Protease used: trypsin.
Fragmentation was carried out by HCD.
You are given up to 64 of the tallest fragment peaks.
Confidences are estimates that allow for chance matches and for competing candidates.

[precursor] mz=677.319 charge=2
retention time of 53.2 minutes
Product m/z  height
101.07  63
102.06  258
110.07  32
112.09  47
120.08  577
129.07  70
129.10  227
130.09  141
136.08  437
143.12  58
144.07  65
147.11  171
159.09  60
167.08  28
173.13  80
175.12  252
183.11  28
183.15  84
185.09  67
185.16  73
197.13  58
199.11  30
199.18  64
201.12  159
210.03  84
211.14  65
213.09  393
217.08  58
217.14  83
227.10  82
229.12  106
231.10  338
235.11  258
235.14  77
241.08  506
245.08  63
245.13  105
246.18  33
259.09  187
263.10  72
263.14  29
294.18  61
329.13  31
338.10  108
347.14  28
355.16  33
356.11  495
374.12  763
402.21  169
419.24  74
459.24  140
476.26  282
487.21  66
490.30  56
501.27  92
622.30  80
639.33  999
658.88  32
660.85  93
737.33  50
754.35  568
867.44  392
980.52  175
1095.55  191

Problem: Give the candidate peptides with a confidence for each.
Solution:
1. [Acetyl]-SEDLLDYGPFR	near certain, 99%

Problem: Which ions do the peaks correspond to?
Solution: 102.06: a(1)+; 112.09: imm(R-NH3); 120.08: imm(F); 136.08: imm(Y); 175.12: y(1)+; 201.12: int(DL-CO); 217.08: int(ED-CO); 217.14: int(PF-CO); 229.12: int(DL); 231.10: a(2)+; 241.08: b(2)-H2O+; 245.08: int(ED); 245.13: int(PF); 259.09: b(2)+; 356.11: b(3)-H2O+; 374.12: b(3)+; 402.21: y(3)-NH3+; 419.24: y(3)+; 459.24: y(4)-NH3+; 476.26: y(4)+; 487.21: b(4)+; 622.30: y(5)-NH3+; 639.33: y(5)+; 737.33: y(6)-NH3+; 754.35: y(6)+; 867.44: y(7)+; 980.52: y(8)+; 1095.55: y(9)+

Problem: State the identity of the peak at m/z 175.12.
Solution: m/z 175.12 is assigned as y(1)+, that is, the last residue (R), charge 1+.

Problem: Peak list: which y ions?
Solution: y1, y3, y4, y5, y6, y7, y8 and y9.